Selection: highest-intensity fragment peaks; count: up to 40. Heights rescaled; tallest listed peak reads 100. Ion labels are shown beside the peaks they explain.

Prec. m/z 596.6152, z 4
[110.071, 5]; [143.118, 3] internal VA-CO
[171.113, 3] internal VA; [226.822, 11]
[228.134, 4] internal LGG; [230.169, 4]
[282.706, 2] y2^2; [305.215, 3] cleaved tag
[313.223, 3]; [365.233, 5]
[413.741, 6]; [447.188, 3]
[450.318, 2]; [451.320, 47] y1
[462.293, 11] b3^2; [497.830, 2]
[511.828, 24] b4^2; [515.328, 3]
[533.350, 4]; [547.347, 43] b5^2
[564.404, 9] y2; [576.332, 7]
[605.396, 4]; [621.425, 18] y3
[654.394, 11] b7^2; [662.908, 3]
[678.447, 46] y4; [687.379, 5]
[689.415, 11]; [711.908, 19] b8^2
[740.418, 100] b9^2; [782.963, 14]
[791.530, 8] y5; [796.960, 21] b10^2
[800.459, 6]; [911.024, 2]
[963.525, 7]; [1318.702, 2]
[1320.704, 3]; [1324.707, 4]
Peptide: [+304.2071]-GK[+304.2071]EVAVDDGILGGLK[+304.2071] - confident, 99%
Mods: a TMTpro tag on the N-terminus, a TMTpro tag on K2 and a TMTpro tag on K15
Mass error: +0.5 ppm
Share of listed intensity explained: 76%
Backbone bonds with an ion: 11 of 14
Precursor neutral mass: 2382.432 Da
Apparently also in the isolation window: [+304.2071]-AEAIHYIGDLVQR, 3+, precursor 597.00. Ions: y4 at 515.328, b3 at 576.332, y6 at 687.379, b4 at 689.415, y7 at 800.459, y8 at 963.525

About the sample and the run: The proteins had been digested by trypsin. Run on Orbitrap Fusion Lumos.